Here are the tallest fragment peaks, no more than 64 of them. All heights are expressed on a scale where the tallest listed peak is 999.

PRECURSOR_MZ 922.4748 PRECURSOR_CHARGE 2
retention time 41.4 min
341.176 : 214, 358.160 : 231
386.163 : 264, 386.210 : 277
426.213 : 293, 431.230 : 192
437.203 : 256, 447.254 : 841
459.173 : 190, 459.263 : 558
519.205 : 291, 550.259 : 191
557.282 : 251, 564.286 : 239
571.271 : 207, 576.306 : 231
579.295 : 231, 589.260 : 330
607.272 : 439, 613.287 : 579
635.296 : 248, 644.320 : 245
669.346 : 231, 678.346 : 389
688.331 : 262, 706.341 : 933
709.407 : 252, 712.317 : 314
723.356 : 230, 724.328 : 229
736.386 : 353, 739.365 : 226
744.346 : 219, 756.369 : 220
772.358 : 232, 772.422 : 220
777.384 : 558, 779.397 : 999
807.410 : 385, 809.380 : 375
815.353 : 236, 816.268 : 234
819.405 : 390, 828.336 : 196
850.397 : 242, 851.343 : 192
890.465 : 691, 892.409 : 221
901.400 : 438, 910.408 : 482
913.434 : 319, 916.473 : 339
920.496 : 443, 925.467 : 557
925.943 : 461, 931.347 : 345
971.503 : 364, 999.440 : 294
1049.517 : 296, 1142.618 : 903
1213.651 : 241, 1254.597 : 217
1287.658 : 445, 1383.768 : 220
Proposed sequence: WVSAINTTFDHIGGGLR
Probability correct: 0.90
Runners-up: none
Monoisotopic mass: 1842.9377 Da; Intensity explained: 14%; Backbone bonds with an ion: 5 of 16; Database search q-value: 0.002; Residues the ladder does not order: W1-S3, A4-I5, N6-T8, F9-D10, H11-I12, G13-R17
Fragment matches:
- y5, 459.26
- y7, 709.41
- y9, 971.50
- y12, 1287.66
- y12++, 644.32
- y14++, 736.39
- y8-NH3, 807.41
- b4-H2O, 426.21
- b11-H2O, 1254.60

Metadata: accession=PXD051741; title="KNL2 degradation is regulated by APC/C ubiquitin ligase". Organism of origin: Arabidopsis thaliana. The sample: extract: IgG bead affinity purification, in-gel tryptic digest. The digest was prepared with trypsin. MS used: maXis.